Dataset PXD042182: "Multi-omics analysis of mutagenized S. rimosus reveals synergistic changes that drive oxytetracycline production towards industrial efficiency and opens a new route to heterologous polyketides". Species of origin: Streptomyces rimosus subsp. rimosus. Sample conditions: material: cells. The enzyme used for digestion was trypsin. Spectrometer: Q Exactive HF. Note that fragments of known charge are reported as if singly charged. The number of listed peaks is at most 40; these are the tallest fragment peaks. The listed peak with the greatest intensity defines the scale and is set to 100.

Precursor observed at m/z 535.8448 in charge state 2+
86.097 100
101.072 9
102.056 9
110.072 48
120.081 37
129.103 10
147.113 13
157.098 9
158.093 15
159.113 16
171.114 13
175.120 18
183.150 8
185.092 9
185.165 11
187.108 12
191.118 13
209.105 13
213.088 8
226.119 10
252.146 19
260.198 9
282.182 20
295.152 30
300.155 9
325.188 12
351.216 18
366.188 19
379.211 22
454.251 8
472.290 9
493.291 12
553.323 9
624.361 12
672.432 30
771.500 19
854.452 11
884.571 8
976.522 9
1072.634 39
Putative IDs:
1. VSLVGIEILK (99%)
Modifications: none; Calculated mass: 1069.6747 Da; Precursor mass error: +0.3 ppm; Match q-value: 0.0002; Protein's organism: Streptomyces rimosus; Order not shown by the fragments: V1-S2, G5-I8
Identified fragments: y1 = 147.113, y2 = 260.198, y6 = 672.432, y7 = 771.500, b2 = 187.108, y1-H2O = 129.103, b3-H2O = 282.182, a2 = 159.113, int. GIE = 300.155, imm(L/I) = 86.097, imm(E) = 102.056